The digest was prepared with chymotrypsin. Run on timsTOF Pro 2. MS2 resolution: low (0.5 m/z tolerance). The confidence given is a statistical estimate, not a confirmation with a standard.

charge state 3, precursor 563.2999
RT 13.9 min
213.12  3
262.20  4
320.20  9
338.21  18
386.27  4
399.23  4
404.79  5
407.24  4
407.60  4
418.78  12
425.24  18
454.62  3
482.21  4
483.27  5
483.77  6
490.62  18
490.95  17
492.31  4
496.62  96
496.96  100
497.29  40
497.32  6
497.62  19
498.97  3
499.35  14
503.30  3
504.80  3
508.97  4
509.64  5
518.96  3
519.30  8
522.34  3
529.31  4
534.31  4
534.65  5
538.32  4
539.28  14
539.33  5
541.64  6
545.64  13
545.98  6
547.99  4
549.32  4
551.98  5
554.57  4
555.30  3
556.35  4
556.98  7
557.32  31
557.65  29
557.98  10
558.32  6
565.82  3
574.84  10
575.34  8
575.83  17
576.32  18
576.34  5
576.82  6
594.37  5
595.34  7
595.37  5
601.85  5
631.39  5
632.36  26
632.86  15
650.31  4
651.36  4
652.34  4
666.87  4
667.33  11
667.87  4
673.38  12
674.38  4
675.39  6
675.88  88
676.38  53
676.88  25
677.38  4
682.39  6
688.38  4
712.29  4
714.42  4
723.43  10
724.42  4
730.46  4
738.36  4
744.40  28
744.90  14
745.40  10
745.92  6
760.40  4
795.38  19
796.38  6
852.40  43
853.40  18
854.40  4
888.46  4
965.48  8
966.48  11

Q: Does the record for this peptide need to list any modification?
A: No reportable modification.

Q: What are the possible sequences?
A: SLHSIGKIGGAQNRSY
Match probability: 0.99
Also possible: none found

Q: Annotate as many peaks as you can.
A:
320.20,b3-H2O
338.21,b3
418.78,b8^2
425.24,y3 or b4
483.27,y9^2
496.96,y14^3
538.32,b5
539.28,y4
557.32,precursor-H2O^3
575.34,b12^2
595.34,b6
632.36,y12^2 or b13^2
667.33,y5
675.88,y13^2
723.43,b7
724.42,b7 M+1
738.36,y6
744.40,y14^2
795.38,y7
796.38,y7 M+1
852.40,y8
853.40,y8 M+1
965.48,y9

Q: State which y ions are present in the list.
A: y4, y5, y6, y7, y8, y9, y13 and y14.